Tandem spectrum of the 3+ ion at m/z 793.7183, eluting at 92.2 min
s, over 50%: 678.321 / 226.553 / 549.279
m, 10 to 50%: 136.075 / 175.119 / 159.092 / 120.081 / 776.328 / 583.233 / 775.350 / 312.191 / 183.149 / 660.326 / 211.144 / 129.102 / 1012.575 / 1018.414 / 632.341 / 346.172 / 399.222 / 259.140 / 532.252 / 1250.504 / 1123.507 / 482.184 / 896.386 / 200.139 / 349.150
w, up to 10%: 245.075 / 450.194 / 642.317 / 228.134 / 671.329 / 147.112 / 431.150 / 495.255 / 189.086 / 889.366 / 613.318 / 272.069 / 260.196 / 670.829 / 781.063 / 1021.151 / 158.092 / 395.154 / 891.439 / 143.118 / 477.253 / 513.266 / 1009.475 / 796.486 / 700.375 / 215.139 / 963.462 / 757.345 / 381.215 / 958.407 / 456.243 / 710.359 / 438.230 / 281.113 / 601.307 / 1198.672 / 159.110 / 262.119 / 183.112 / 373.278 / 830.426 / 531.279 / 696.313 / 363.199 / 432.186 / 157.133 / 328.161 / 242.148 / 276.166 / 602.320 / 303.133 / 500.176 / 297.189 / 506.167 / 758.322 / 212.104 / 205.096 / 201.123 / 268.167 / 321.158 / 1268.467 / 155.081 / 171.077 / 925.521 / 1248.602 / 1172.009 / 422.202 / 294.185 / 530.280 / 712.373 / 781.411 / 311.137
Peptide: LYHGDTSDEYSVSEFYILLK
P(correct): 0.90
Runners-up: none in contention
Monoisotopic mass: 2378.1318 Da; Mass error: +0.5 ppm; Share of listed intensity explained: 17%; Bond coverage: 9 of 19; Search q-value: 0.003; Source protein: Short-chain dehydrogenase (Ferpe_0485, H9UAT0); Protein positions: 56-75; Precursor neutral mass: 2378.133 Da; Order taken from the database: L1-D8, S11-V12, F15-I17
Annotated peaks: 136.075 immonium Y; 120.081 immonium F; 129.102 y1-H2O; 1012.575 y8; 1018.414 b9; 259.140 b2-H2O; 1250.504 b11-H2O; 147.112 y1; 889.366 b8; 260.196 y2; 796.486 y6; 1198.672 y10; 373.278 y3; 925.521 y7

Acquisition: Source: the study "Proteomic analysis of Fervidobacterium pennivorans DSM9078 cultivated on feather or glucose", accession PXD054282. The sample analysed here came from Fervidobacterium pennivorans DSM 9078. The protein sample was treated with trypsin for digestion. The measurements were made on Orbitrap Exploris 480.